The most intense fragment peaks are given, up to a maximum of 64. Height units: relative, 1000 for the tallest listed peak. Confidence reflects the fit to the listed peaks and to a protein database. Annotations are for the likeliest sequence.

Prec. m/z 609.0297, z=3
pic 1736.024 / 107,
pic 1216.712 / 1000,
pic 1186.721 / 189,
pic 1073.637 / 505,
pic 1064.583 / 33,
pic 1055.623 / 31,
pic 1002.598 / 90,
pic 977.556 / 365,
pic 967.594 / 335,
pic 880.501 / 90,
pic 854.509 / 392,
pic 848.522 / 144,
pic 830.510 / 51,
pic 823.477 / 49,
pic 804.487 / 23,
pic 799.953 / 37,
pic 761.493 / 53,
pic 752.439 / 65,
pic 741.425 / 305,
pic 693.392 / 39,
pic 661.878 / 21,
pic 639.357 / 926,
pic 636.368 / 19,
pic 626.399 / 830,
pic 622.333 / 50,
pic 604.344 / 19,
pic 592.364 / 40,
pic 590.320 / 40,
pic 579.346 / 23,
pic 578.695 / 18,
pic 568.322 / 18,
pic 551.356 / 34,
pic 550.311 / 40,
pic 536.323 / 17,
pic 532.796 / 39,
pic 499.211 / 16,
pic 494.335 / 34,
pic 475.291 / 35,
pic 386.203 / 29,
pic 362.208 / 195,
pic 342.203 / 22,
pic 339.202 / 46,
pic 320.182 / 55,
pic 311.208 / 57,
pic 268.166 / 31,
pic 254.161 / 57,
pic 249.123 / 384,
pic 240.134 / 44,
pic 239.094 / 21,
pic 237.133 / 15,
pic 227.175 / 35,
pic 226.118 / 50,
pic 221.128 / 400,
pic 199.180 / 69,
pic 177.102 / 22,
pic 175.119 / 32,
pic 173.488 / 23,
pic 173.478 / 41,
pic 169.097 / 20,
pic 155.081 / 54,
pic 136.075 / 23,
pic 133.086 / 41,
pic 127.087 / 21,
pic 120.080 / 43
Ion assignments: 386.203 y(4) | 639.357 y(6) +PR | 320.182 y(6)^2+ | 752.439 y(7) +L | 823.477 y(8) +A | 880.501 y(9) +G | 977.556 y(10) +P | 1064.583 y(11) +S | 532.796 y(11)^2+ | 799.953 y(17)^2+ | 227.175 b(2) +LL | 494.335 b(5) +GPL | 551.356 b(6) +G | 761.493 b(8) +PL | 848.522 b(9) +S | 1002.598 b(11) +PG | 1073.637 b(12) +A | 1186.721 b(13) +L | 804.487 b(17)^2+ | 1736.024 b(18) +Q | 622.333 y(6)-17 | 830.510 b(9)-18 | 1055.623 b(12)-18 | 199.180 a(2) | 226.118 int. PGA | 268.166 int. LGP | 339.202 int. PGAL | 550.311 int. PRPAQ
Sequences that fit:
1. LLGPLGPLSPGALPRPAQA (confidence 99%)
Mods: none | Molecular formula: C84H141N23O22 | Monoisotopic mass: 1824.0622 Da | Intensity explained: 41% | Bonds covered: 12 of 18 | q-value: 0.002 | Taxon: Homo sapiens | Neutral mass: 1824.067 Da

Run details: The biological source of the sample is Homo sapiens. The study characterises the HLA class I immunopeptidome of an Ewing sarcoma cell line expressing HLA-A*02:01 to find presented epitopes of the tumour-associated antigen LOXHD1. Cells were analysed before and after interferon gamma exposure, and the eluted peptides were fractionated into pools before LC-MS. Digestion: none; peptides measured without protease treatment. Tandem mass spectra were obtained on Orbitrap Fusion.